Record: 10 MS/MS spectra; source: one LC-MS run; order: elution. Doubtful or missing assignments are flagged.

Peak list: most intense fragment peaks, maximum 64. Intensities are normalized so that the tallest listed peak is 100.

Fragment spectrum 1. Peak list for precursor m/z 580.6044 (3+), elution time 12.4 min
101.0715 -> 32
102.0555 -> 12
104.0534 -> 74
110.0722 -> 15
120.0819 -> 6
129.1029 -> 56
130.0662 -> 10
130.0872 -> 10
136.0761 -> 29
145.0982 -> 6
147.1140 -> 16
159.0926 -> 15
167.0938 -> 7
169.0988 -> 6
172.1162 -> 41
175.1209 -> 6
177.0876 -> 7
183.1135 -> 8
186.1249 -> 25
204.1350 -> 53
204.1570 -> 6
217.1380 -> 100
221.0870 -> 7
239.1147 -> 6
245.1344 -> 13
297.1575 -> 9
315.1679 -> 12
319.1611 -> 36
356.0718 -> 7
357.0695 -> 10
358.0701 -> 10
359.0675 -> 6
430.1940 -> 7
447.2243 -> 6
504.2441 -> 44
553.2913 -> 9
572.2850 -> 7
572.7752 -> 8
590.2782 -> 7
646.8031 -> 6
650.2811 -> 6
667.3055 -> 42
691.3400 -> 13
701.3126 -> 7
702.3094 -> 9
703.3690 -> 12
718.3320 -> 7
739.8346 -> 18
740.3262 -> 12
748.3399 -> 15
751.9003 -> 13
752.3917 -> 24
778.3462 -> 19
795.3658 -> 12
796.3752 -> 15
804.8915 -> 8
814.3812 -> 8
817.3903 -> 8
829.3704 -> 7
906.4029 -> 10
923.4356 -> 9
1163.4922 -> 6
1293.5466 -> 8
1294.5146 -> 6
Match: MLGKEEEQQYGQN[+0.9840]GK
Match confidence: 99%
Elemental formula: C72H114N20O28S | Protein: PUP1 protein homolog (YIL077C, P40508) | Position in protein: 1-15 | Taxon: Saccharomyces cerevisiae
Interpreted peaks: 101.07: Imm-Q, 102.06: Imm-E, 104.05: Imm-M, 129.10: y1-H2O, 130.09: y1-NH3, 136.08: Imm-Y, 147.11: y1, 186.12: y2-H2O, 204.14: y2, 217.14: a2, 245.13: b2, 297.16: internal-GKE-H2O, 315.17: internal-GKE, 319.16: y3, 430.19: y4-NH3, 447.22: y4, 504.24: y5, 650.28: y6-NH3, 667.31: y6, 702.31: b12-H2O^2+, 739.83: y13-NH3^2+, 748.34: y13^2+, 778.35: y7-NH3, 795.37: y7, 796.38: y14-NH3^2+, 804.89: y14^2+, 817.39: b7, 906.40: y8-NH3, 923.44: y8, 1163.49: y10-H2O, 1293.55: y11-NH3

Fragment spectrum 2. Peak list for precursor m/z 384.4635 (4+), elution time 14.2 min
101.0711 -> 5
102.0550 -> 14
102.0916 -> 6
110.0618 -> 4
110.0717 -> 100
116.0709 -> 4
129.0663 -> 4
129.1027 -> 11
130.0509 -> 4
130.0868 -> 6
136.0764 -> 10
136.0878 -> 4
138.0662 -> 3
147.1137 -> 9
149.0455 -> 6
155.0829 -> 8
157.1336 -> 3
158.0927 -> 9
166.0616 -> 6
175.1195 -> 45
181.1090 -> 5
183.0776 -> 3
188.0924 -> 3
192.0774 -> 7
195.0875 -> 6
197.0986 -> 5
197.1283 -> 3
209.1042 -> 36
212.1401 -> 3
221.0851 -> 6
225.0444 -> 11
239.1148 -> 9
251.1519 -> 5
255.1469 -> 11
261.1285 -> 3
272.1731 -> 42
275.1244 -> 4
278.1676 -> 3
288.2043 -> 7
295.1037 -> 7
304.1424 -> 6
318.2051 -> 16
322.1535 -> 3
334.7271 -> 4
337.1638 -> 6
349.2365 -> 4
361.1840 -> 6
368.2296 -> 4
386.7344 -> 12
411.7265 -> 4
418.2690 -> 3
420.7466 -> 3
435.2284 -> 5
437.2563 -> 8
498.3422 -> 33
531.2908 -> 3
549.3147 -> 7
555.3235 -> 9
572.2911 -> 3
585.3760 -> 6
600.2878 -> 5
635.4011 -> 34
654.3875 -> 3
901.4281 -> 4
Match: AHQTE[-18.0106]LTHHLLPR
Match confidence: 80%
Also possible: AHQT[-18.0106]ELTHHLLPR 5%; other 15%
The site of the modification is ambiguous.
Protein: Cytochrome b-c1 complex subunit 7, mitochondrial (QCR7, P00128) | Position in protein: 78-90 | Taxon: Saccharomyces cerevisiae
Interpreted peaks (top candidate): 101.07: Imm-Q, 110.07: Imm-H, 158.09: y1-NH3, 175.12: y1, 181.11: a2, 209.10: b2, 239.11: internal-TH, 251.15: internal-HL, 255.15: y2-NH3, 272.17: y2, 275.12: b5^2+, 318.21: y5^2+, 337.16: b3, 368.23: y3-NH3, 386.73: y6^2+, 437.26: y7^2+, 498.34: y4, 549.31: y9^2+, 635.40: y5

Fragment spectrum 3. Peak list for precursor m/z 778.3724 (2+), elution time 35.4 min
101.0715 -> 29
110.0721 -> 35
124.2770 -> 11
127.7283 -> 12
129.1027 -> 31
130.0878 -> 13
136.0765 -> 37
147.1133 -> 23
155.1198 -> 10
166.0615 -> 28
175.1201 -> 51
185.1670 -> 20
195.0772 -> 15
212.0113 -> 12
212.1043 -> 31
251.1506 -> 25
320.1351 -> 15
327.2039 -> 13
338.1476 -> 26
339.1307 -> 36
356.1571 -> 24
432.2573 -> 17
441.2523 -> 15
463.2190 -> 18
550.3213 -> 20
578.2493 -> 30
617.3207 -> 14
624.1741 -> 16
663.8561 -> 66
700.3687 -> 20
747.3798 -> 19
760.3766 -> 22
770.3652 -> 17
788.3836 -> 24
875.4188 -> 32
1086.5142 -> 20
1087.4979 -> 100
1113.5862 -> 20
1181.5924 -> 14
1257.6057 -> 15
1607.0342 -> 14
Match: NPSGLPDSPLN[+0.9840]DNSK
Match confidence: 95%
Elemental formula: C64H102N18O27 | Protein: Glycerol-3-phosphate dehydrogenase, mitochondrial (GUT2, P32191) | Position in protein: 297-311 | Taxon: Saccharomyces cerevisiae
Interpreted peaks: 129.10: y1-H2O, 130.09: y1-NH3, 147.11: y1, 195.08: b2-NH3, 212.10: b2, 338.15: b4-H2O, 339.13: b4-NH3, 356.16: b4, 463.22: y4, 578.25: y5, 770.37: y7-H2O, 788.38: y7, 875.42: y8, 1087.50: y10, 1257.61: y12

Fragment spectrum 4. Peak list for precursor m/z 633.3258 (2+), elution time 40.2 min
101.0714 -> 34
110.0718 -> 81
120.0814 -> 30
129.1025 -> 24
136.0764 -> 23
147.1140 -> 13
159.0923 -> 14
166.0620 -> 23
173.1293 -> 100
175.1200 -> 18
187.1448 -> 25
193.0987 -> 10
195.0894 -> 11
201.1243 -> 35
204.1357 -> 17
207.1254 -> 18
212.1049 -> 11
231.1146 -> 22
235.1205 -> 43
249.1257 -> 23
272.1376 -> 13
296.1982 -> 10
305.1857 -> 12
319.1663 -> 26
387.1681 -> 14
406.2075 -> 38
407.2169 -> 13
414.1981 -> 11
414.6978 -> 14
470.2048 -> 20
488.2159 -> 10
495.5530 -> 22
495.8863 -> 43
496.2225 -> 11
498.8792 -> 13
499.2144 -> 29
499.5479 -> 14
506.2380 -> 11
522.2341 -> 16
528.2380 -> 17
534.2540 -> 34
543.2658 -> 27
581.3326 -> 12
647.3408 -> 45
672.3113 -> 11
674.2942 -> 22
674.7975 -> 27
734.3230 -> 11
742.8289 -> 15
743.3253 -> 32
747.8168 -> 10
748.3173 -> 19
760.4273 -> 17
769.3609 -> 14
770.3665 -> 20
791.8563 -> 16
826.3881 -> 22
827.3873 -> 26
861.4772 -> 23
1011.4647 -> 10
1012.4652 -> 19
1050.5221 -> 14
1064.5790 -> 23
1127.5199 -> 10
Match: EFQTILSQN[+0.9840]GK
Match confidence: 99%
Elemental formula: C55H88N14O20 | Protein: Malonyl CoA-acyl carrier protein transacylase, mitochondrial (MCT1, Q12283) | Position in protein: 28-38 | Taxon: Saccharomyces cerevisiae
Interpreted peaks: 101.07: Imm-Q, 120.08: Imm-F, 129.10: y1-H2O, 147.11: y1, 204.14: y2, 249.13: a2, 319.17: y3, 387.17: b3-H2O, 488.22: b4-H2O, 534.25: y5, 647.34: y6, 760.43: y7, 861.48: y8

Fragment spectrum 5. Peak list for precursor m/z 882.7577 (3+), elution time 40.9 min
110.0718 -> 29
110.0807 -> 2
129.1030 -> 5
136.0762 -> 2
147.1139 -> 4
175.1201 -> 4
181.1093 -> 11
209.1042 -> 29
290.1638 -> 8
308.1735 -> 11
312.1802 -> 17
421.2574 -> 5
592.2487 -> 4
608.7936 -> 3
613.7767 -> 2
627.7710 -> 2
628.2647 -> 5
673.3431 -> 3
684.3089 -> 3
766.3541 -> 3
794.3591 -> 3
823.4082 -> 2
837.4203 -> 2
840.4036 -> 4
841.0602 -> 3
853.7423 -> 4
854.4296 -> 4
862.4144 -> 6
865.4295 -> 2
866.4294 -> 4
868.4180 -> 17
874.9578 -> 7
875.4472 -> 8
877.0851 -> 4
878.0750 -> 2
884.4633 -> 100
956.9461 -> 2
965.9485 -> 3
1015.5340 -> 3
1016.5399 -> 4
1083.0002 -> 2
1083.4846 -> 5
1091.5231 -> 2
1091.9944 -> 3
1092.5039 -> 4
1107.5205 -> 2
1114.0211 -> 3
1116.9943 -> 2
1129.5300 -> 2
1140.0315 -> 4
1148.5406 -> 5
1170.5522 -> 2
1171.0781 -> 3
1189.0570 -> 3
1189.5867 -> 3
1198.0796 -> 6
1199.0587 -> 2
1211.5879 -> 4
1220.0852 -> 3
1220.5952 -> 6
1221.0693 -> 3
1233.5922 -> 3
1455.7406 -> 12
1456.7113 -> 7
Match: HAVLHDQQSEAIYTPLSTLNNEK + a calcium ion in place of two protons (+37.947 Da) (site open)
Match confidence: 40%
Also possible: other 60%
Interpreted peaks: 110.07: Imm-H, 129.10: y1-H2O, 136.08: Imm-Y, 147.11: y1, 181.11: a2, 209.10: b2, 290.16: b3-H2O, 308.17: b3, 421.26: b4, 592.25: b10^2+, 627.77: b11^2+, 673.34: b6, 684.31: b12^2+, 877.09: p-NH3^3+

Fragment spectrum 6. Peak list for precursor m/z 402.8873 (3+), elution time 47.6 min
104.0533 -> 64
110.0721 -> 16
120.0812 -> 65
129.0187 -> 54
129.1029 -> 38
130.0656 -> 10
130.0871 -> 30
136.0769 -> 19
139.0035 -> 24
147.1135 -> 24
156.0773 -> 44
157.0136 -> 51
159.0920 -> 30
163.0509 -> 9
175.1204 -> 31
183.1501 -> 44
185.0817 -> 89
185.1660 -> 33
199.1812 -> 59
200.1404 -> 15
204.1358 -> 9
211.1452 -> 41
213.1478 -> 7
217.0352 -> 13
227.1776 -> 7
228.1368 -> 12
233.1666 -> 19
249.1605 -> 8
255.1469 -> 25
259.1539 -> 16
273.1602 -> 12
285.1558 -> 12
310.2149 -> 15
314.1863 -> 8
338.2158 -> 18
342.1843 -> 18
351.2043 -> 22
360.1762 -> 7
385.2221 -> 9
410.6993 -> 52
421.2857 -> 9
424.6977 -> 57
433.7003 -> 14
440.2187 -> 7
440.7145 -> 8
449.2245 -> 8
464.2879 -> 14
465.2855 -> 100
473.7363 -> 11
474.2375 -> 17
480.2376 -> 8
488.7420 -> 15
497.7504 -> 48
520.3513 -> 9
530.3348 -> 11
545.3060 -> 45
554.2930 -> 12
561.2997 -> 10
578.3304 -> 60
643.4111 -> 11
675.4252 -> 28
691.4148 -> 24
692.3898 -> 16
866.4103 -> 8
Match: VLPSIGNEVLK plus a calcium ion in place of two protons (+37.947 Da), site not determined
Match confidence: 40%
Also possible: other 60%
Interpreted peaks: 129.10: y1-H2O, 130.09: y1-NH3, 147.11: y1, 185.17: a2, 310.21: b3, 440.22: y8-H2O^2+, 440.71: y8-NH3^2+, 449.22: y8^2+, 488.74: y9-H2O^2+, 497.75: y9^2+, 554.29: y10^2+

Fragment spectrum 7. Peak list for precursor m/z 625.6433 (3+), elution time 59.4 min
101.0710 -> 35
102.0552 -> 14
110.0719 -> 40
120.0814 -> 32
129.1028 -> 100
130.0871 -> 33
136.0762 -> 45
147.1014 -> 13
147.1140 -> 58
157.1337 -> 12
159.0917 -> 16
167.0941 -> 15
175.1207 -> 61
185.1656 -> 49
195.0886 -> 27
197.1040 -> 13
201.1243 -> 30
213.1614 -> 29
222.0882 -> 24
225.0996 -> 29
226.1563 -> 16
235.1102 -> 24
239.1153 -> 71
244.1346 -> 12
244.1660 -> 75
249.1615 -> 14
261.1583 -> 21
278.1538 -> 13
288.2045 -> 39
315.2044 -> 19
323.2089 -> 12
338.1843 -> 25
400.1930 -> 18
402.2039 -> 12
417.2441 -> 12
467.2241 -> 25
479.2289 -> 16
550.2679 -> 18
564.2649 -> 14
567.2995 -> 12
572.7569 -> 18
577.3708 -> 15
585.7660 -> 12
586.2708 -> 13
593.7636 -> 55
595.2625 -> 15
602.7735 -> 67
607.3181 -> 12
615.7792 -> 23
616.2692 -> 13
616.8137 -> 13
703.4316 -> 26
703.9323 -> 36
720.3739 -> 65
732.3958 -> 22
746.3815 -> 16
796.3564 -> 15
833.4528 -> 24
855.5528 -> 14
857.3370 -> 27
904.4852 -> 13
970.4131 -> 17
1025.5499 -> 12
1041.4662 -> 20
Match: DMHPM[+15.9949]TQLAIGLASMNK with an M+1 precursor
Match confidence: 75%
Also possible: DM[+15.9949]HPMTQLAIGLASMNK with an M+1 precursor 25%
The site of the modification is ambiguous.
Protein: Citrate synthase 3, mitochondrial (CIT3, P43635) | Position in protein: 159-175 | Taxon: Saccharomyces cerevisiae
Interpreted peaks (top candidate): 101.07: Imm-Q, 110.07: Imm-H, 129.10: y1-H2O, 130.09: y1-NH3, 147.11: y1, 261.16: y2, 479.23: y4, 550.27: y5, 720.37: y7, 833.45: y8, 857.34: b7, 904.49: y9, 970.41: b8, 1041.47: b9

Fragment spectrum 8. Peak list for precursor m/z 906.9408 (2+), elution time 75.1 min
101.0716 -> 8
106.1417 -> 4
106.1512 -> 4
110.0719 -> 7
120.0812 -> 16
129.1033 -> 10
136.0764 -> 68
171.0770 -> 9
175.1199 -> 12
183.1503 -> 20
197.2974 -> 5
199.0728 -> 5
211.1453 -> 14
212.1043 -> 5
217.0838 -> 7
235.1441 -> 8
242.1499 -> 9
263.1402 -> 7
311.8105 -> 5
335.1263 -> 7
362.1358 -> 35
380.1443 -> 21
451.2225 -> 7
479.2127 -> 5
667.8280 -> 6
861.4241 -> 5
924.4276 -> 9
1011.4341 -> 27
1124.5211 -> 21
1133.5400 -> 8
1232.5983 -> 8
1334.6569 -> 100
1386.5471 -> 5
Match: N[+0.9840]TYVPILSGANMNFDR
Match confidence: 90%
Elemental formula: C79H121N21O26S | Protein: Threonine dehydratase, mitochondrial (ILV1, P00927) | Position in protein: 362-377 | Taxon: Saccharomyces cerevisiae
Interpreted peaks: 120.08: Imm-F, 136.08: Imm-Y, 175.12: y1, 183.15: internal-PI-CO, 199.07: b2-H2O, 211.15: internal-PI, 217.08: b2, 235.14: internal-YV-CO, 263.14: internal-YV, 362.14: b3-H2O, 380.14: b3, 451.22: a4, 479.21: b4, 667.83: y12^2+, 1011.43: y9, 1124.52: y10, 1334.66: y12

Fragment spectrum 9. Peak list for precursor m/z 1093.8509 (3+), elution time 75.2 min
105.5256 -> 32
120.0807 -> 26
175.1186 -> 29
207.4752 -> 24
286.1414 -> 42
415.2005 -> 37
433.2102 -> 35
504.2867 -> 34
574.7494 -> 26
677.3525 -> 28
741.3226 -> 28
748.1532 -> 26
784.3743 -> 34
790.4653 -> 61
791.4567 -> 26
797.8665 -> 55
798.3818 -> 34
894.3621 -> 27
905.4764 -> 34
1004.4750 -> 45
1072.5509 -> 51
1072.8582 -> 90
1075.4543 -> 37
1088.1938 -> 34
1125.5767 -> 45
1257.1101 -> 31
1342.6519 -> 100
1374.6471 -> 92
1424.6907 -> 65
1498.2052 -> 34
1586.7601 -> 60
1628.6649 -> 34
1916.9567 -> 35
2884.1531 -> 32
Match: SPTFVGDLTM[+15.9949]AHEGIVGGAEFGYDISAGSISR with a sodium ion in place of a proton (+21.982 Da); the site is not settled
Match confidence: 40%
Also possible: other 60%
Interpreted peaks: 120.08: Imm-F, 175.12: y1, 286.14: b3, 415.20: b4-H2O, 433.21: b4, 677.35: y7, 741.32: b14^2+, 797.87: b15^2+, 905.48: y9, 1004.48: b20^2+, 1088.19: p-NH3^3+, 1125.58: y11, 1374.65: y27^2+, 1586.76: y16

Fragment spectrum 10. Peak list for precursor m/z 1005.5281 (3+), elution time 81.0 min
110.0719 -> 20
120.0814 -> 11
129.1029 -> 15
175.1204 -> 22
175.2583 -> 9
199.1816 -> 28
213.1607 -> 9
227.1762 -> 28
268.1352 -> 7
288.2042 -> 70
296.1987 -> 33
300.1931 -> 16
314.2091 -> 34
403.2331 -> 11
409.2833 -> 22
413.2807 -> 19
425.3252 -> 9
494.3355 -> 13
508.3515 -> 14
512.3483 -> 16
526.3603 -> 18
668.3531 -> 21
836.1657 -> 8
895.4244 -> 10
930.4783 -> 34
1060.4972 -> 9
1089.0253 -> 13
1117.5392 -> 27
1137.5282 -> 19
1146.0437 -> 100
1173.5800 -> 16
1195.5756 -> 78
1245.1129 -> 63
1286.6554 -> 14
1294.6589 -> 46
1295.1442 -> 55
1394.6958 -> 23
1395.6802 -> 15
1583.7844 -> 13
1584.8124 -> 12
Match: LLSIVVVGGGPTGVEAAGELQDYVHQDLR and a sodium ion in place of a proton (+21.982 Da), position not fixed by the fragments
Match confidence: 90%
Protein: Rotenone-insensitive NADH-ubiquinone oxidoreductase, mitochondrial (NDI1, P32340) | Position in protein: 228-256 | Taxon: Saccharomyces cerevisiae
Interpreted peaks: 110.07: Imm-H, 175.12: y1, 199.18: a2, 213.16: internal-IV, 227.18: b2, 288.20: y2, 296.20: b3-H2O, 300.19: internal-SIV, 314.21: b3, 403.23: y3, 409.28: b4-H2O, 413.28: internal-LSIV, 508.35: b5-H2O, 526.36: b5, 668.35: y5, 930.48: y7, 1060.50: y19^2+, 1089.03: y20^2+, 1117.54: y21^2+, 1137.53: y22-NH3^2+, 1146.04: y22^2+, 1173.58: y9, 1195.58: y23^2+, 1245.11: y24^2+, 1286.66: y10, 1294.66: y25^2+, 1394.70: y27^2+

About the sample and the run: Sample from Saccharomyces cerevisiae. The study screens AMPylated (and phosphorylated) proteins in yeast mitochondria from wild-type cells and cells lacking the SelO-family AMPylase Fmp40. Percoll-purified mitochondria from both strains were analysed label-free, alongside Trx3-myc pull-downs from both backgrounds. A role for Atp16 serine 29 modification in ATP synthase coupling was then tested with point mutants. Percoll-gradient purified mitochondria from YPGlyA-grown cells, guanidine lysis, acetone precipitation, tryptic digestion; Evosep One with Orbitrap Exploris 480, DDA positive mode; searches include phosphoadenosine (HKSTY) and phosphorylation variable modifications. Experimental condition: material: mitochondria; genotype: fmp40 deletion; method: Orbitrap Exploris 480, DDA positive mode. Cleaved with trypsin. Method used for fragmentation: HCD.